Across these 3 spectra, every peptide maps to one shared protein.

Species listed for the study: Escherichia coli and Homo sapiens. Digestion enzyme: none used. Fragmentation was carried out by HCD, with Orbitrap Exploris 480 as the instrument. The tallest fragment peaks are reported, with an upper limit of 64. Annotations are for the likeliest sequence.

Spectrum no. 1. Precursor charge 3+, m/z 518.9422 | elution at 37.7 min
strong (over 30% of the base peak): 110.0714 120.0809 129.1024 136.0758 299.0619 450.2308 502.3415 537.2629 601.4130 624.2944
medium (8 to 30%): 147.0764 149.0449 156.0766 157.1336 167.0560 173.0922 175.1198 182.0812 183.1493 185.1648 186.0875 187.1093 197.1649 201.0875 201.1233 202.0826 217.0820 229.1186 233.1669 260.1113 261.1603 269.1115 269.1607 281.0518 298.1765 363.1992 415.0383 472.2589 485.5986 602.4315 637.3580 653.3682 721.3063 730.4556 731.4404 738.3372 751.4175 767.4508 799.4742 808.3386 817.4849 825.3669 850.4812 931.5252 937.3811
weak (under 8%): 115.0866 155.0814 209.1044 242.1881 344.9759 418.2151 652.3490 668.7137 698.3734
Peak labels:
imm F 120.0809
y1 175.1198
internal VE-CO 201.1233
internal SN 202.0826
internal ES 217.0820
internal VE 229.1186
internal LF-CO 233.1669
b2 242.1881
internal LF 261.1603
y3 363.1992
y4 450.2308
b4 502.3415
y5 537.2629
b5 601.4130
y6 624.2944
y7-NH3 721.3063
b6 730.4556
y7 738.3372
b7-H2O 799.4742
y8-NH3 808.3386
b7 817.4849
y8 825.3669
b8 931.5252
y9-NH3 937.3811
Match: KLFIVESNSSSSTR, 99%

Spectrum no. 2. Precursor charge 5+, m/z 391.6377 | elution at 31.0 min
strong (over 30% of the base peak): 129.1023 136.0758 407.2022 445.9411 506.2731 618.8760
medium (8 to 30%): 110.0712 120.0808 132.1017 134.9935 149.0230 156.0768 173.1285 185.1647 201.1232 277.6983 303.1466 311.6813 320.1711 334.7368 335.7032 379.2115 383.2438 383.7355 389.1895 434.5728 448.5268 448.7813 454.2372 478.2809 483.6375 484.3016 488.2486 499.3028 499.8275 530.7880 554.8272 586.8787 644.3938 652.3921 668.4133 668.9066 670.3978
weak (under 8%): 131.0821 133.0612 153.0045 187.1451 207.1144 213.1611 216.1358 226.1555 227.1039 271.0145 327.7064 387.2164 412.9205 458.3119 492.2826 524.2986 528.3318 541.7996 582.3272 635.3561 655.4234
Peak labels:
imm Y 136.0758
b2-NH3 303.1466
b2 320.1711
a3 379.2115
b3-H2O 389.1895
b3 407.2022
y11+++ 412.9205
y12+++ 445.9411
y4 454.2372
a4 478.2809
y13+++ 483.6375
b4 506.2731
y10++ 554.8272
y5 582.3272
y11++ 618.8760
y12++ 668.4133
Match: RYSVIVKSRGIIKSKGY, 99%

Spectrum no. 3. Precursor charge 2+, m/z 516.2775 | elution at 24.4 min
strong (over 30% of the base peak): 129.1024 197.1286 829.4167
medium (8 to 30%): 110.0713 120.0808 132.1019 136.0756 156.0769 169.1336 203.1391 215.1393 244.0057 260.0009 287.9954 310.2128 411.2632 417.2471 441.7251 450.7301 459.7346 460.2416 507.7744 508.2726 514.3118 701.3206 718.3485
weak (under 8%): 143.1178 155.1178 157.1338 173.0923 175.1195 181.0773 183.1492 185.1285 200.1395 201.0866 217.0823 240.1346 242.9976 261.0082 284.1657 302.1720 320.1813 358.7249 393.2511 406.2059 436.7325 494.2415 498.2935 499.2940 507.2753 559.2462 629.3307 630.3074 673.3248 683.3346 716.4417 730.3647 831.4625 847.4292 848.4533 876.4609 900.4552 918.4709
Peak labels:
y1 132.1019
a2 173.0923
y2-H2O 185.1285
b2 201.0866
y2 203.1391
y7++ 358.7249
b8-H2O++ 406.2059
b9-H2O++ 441.7251
b9++ 450.7301
prec-H2O++ 507.2753
prec-H2O++ isotope 507.7744
b5 559.2462
a7 673.3248
b7 701.3206
y7 716.4417
b8 829.4167
y8 831.4625
b9 900.4552
Match: [Acetyl]-GTDSRAAKAL, 99%

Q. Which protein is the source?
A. Glutamate--cysteine ligase regulatory subunit (GCLM, P48507, Homo sapiens).

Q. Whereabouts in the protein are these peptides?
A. GTDSRAAKAL (2-11), KLFIVESNSSSSTR (94-107), RYSVIVKSRGIIKSKGY (249-265).

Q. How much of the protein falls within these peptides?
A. Coverage by residue: 41 of 274 (15%).